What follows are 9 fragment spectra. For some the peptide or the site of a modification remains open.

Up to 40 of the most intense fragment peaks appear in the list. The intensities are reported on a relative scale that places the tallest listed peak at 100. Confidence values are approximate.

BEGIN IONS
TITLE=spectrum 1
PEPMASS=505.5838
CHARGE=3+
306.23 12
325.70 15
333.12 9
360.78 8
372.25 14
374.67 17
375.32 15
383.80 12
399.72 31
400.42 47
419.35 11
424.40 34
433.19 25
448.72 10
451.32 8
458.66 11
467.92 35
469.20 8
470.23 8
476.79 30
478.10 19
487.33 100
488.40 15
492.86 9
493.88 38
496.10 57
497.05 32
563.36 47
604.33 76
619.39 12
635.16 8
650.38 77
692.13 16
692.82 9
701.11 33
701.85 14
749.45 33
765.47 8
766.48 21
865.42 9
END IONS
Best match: QMGHAGAIVSGGSGSAK (very likely)
Identified fragments: y8++ 325.70; b8++ 383.80; y14+++ 400.42; b9-H2O++ 424.40; b9++ 433.19; b10++ 476.79; y12++ 496.10; y7 563.36; y8 650.38; y9 749.45; b8 766.48; b9 865.42

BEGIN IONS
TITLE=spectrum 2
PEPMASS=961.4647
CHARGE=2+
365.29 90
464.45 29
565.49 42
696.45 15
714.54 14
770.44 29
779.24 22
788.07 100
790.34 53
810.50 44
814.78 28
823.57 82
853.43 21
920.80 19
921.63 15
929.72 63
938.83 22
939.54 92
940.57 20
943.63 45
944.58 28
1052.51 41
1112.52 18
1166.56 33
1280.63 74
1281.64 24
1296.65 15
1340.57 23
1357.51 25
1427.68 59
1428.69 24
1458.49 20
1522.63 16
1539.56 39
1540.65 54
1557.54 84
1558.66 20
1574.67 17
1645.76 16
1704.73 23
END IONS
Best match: YLAFM(ox)NNIENMTVFAK (near certain)
Identified fragments: y3 365.29; y4 464.45; y5 565.49; y6 696.45; y12++ 714.54; y13++ 788.07; y7 810.50; y14++ 823.57; b7-NH3 853.43; y8 939.54; y8 isotope 940.57; y9 1052.51; b9 1112.52; y10 1166.56; y11 1280.63; y11 isotope 1281.64; b11-NH3 1340.57; b11 1357.51; y12 1427.68; y12 isotope 1428.69; b12 1458.49; b13-NH3 1540.65; b13 1557.54; b13 isotope 1558.66; y13 1574.67; y14 1645.76; b14 1704.73

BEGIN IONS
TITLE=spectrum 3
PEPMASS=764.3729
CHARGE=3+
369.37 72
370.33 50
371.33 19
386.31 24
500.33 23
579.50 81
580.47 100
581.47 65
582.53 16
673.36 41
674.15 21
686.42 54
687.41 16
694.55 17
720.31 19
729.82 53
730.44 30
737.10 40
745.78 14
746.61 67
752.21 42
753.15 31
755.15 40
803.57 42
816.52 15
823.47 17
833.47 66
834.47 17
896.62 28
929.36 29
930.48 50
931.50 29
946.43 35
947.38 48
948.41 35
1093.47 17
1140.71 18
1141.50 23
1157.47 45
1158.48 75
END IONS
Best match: VETNGGGFEQVNLLFGENPNR (very likely)
Identified fragments: y3 386.31; y4 500.33; b13++ 673.36; y6 686.42; y6 isotope 687.41; b14++ 729.82; b15++ 803.57; y7-NH3 816.52; y7 833.47; y7 isotope 834.47; y8-NH3 929.36; y8 946.43

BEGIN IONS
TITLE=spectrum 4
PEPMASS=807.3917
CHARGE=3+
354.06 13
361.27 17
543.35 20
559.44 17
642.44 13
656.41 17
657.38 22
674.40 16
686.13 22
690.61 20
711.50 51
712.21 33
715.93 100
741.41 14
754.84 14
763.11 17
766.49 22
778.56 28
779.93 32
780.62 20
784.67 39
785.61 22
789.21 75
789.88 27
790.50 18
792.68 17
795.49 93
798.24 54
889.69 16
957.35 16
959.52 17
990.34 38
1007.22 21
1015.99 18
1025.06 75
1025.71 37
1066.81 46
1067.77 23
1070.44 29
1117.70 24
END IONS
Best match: NASVPYGISTPESPEISTTQWR (very likely)
Identified fragments: y2 361.27; y9++ 559.44; y5-NH3 674.40; y12++ 715.93; y13++ 766.49; y6 778.56; b9 889.69; b10 990.34; y18++ 1025.06; y9 1117.70

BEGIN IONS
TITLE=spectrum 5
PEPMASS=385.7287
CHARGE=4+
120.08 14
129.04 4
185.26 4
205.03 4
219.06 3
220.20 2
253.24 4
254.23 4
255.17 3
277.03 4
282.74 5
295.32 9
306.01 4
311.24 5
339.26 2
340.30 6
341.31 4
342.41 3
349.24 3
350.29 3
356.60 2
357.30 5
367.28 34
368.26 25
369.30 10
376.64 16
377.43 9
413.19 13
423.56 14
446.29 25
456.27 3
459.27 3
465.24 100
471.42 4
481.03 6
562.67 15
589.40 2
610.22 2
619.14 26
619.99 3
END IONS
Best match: FGVLYDKKPVVFK (near certain)
Identified fragments: immonium F 120.08; b2 205.03; y5++ 295.32; y10+++ 413.19; y7++ 423.56; y11+++ 446.29; y12+++ or b12+++ 465.24; y8++ 481.03; y9++ 562.67; y5 589.40; y10++ 619.14

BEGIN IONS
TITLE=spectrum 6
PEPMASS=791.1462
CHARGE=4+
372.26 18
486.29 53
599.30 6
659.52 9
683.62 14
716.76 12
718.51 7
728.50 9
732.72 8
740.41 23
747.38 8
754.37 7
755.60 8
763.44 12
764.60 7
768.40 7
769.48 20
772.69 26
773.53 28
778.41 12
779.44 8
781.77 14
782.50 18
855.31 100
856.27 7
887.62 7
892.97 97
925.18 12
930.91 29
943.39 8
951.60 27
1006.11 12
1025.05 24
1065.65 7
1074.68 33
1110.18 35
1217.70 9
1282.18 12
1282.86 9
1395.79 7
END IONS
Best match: VPTGPTTLDAEVDDAKYQFVASQELNPQK (very likely)
Identified fragments: y3 372.26; y4 486.29; y5 599.30; y6 728.50; b15-H2O++ 732.72; b17++ 887.62; y8 943.39; b18++ 951.60; b19++ 1025.05; b20++ 1074.68; b21++ 1110.18; b23++ 1217.70; b24++ 1282.18

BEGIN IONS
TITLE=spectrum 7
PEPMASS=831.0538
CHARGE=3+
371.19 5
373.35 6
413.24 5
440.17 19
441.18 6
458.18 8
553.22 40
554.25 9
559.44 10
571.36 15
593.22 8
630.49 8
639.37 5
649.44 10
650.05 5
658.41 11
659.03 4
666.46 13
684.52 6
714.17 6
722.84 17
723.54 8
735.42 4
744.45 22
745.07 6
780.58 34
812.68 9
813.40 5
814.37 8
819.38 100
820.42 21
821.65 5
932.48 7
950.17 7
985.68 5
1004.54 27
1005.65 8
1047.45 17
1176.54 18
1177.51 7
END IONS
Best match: YSWRPEGGAPTIEDIPAEEMDK (very likely)
Identified fragments: b4 593.22; b12-H2O++ 649.44; b12++ 658.41; b13++ 722.84; y13-H2O++ 735.42; y13++ 744.45; b14++ 780.58; y7 or b6 819.38; y8 932.48; y18++ 950.17; b18++ 985.68; b9 1004.54; b9 isotope 1005.65; y9 1047.45; y10 1176.54; y10 isotope 1177.51

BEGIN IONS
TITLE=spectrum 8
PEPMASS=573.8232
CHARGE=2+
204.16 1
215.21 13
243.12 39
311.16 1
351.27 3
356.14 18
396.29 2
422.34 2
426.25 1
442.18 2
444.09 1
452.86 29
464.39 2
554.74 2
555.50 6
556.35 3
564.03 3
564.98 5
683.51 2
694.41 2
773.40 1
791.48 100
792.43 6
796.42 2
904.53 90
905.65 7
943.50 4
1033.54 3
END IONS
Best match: IELPTELFGK (near certain)
Identified fragments: y2 204.16; a2 215.21; b2 243.12; y3 351.27; b3 356.14; y7++ 396.29; y8++ 452.86; y4 464.39; p-H2O++ 564.98; y6 694.41; y7-H2O 773.40; y7 791.48; y7 isotope 792.43; b7 796.42; y8 904.53; y8 isotope 905.65; b8 943.50; y9 1033.54

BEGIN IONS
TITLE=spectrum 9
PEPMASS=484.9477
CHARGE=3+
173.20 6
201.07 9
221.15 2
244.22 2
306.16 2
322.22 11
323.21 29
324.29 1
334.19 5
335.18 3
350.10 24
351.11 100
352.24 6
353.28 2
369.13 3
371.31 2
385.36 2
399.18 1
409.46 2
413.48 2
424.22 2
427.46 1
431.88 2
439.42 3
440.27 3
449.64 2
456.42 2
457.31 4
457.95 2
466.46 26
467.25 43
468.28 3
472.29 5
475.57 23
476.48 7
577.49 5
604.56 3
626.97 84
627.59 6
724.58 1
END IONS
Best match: TVVEKPVVEPEVK (likely)
Identified fragments: a2 173.20; b2 201.07; y6++ 351.11; y4 472.29; y10++ 577.49; b11++ 604.56; y11++ 626.97

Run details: Species of origin: Bacteroides thetaiotaomicron. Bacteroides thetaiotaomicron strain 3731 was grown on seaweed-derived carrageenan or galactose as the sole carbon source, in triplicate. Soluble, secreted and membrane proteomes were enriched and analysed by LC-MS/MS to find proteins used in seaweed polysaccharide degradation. Protease for the digest: trypsin. Recorded on LTQ Orbitrap Classic. Expect fragment mass errors of up to 0.5 m/z.